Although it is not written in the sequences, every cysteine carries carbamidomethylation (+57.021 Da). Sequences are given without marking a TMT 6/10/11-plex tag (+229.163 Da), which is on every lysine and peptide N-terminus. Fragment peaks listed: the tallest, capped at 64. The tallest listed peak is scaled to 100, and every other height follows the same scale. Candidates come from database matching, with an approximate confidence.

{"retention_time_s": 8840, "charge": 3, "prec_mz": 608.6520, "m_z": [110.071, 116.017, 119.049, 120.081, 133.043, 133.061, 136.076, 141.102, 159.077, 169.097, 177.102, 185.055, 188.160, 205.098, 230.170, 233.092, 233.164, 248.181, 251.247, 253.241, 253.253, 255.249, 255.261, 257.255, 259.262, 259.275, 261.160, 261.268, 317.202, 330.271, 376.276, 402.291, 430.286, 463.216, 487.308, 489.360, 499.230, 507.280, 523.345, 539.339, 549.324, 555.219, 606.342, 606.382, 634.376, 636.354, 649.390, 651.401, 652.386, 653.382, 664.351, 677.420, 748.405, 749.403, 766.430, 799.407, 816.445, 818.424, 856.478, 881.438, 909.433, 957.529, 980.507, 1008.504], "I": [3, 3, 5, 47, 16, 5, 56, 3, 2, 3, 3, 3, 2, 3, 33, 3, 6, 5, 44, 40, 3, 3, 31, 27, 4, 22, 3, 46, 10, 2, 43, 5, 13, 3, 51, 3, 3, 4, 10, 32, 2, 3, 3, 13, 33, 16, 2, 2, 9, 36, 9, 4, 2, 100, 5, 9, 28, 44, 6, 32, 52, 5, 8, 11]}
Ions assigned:
y1 +K 376.276
y2 +Y 539.339
y3 +N 653.382
y4 +Y 816.445
b1 +S 317.202
b2 +L 430.286
b3 +G 487.308
b4 +F 634.376
b5 +D 749.403
b6 +C 909.433
b7 +V 1008.504
y3-17 636.354
a2 402.291
a4 606.382
a6 881.438
a7 980.507
GF-28 internal 177.102
GF internal 205.098
imm. F 120.081
imm. C(cam) 133.043
imm. Y 136.076
tag ion 230.170
Proposed peptides:
1) SLGFDCVYNYK | 99%
Mods: only the fixed ones; Molecular formula: C78[13C]8H128N16[15N]2O23S; Precursor mass error: +0.7 ppm; Backbone bonds with an ion: 10 of 10; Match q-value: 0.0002; Organism: Mytilus galloprovincialis; Precursor neutral mass: 1822.934 Da; Residues the ladder does not order: none

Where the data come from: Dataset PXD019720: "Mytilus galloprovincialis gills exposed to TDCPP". In terms of species, the sample is from Mytilus galloprovincialis. Digestion: trypsin. Instrument for these spectra: LTQ Orbitrap Elite.